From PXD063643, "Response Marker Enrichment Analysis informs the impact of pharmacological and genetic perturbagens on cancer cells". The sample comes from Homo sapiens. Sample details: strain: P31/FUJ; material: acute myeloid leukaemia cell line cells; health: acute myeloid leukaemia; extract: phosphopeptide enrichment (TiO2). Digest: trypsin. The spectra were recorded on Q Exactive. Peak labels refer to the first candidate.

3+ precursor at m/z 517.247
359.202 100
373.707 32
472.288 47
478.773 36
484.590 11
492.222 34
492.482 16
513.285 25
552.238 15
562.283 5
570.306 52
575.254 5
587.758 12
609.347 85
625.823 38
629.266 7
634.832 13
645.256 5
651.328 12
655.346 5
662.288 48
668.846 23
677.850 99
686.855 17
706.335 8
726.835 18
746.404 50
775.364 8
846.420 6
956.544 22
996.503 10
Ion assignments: 359.202 is y3, 677.850 is y12-H3PO4++, 609.347 is y5, 570.306 is y10-H3PO4++, 746.404 is y6, 472.288 is y4, 478.773 is y8++, 373.707 is y6++, 513.285 is y9-H3PO4++, 956.544 is y8, 726.835 is y12++, 587.758 is b10-NH3++, 484.590 is prec-H3PO4+++, 775.364 is prec++, 562.283 is y9++
Proposed sequence: PSQNS[Phospho]PIHHIPSR
Probability correct: 99%
Modifications: phosphorylation on S5
Formula: C63H101N22O22P
Monoisotopic mass: 1548.7198 Da
Matched intensity: 70%
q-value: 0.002
Species: Homo sapiens
Measured neutral mass: 1548.719 Da
Order not fixed by the main ion series: S2-N4, P6-I7, P11-R13